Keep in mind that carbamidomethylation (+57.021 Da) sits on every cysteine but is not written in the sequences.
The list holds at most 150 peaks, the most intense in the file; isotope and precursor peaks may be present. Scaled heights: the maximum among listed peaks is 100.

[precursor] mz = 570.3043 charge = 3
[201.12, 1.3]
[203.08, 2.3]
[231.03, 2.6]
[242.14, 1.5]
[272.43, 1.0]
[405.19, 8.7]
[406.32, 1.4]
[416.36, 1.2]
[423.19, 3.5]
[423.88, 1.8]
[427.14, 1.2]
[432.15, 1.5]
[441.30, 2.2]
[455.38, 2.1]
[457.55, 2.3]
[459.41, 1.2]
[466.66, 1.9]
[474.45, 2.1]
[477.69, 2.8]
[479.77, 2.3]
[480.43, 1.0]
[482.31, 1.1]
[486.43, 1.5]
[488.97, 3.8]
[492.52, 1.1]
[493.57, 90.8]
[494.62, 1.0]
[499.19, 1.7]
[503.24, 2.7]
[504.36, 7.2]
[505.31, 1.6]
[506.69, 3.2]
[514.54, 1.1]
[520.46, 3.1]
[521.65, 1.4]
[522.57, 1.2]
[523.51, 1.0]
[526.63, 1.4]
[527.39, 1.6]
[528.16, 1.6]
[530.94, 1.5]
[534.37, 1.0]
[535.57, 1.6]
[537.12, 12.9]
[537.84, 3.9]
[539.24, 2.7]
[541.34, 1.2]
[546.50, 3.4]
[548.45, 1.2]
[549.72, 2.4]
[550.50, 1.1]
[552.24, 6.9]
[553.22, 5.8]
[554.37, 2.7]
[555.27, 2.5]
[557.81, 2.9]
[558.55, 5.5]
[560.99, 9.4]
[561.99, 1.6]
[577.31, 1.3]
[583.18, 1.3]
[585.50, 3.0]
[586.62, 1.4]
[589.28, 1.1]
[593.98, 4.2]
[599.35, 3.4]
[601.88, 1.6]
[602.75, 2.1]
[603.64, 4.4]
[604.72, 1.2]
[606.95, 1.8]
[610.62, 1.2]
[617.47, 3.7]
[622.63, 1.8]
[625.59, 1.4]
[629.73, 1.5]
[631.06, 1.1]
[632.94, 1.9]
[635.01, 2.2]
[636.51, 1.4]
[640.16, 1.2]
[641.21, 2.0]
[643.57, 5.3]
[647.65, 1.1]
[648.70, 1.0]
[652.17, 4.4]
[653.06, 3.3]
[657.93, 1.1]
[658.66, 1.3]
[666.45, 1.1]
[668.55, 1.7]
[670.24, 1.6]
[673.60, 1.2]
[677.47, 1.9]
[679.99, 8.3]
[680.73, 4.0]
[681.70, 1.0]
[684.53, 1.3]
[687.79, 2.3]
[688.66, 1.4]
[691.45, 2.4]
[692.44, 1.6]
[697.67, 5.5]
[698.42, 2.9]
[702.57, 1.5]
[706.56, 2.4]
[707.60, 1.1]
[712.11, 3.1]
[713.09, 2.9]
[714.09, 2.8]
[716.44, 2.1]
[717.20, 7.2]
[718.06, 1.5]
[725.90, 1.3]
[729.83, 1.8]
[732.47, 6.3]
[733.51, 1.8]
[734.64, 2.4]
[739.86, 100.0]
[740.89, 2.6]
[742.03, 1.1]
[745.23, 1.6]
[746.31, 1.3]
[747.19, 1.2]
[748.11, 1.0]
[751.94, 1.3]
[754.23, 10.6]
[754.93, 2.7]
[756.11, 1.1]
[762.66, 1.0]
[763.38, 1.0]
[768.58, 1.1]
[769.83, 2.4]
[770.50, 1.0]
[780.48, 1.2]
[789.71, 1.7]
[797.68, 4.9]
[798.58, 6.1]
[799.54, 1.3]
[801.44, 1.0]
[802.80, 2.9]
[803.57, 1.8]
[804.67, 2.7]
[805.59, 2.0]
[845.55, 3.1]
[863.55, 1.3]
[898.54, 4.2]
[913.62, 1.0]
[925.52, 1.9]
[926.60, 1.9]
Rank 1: VMPLAVSGPFHSSLMK(+8.01) - 99%
Mods: a heavy SILAC label on K16 | Molecular formula: C71[13C]6H125N17[15N]2O20S2 | Monoisotopic mass: 1707.8932 Da | Mass error: -1.2 ppm | Bonds covered: 3 of 15 | Measured neutral mass: 1707.891 Da
Explained peaks: 203.08 = a_2, 231.03 = b_2, 441.30 = b_4, 493.57 = y_14^3+, 698.42 = b_7, 739.86 = y_14^2+

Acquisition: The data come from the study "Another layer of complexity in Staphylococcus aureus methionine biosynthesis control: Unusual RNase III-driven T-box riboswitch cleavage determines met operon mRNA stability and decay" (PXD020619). Sample: Staphylococcus aureus subsp. aureus str. Newman. Digest: trypsin. Precursor fragmentation: CID. The fragment scans are low resolution (about ±0.5 m/z).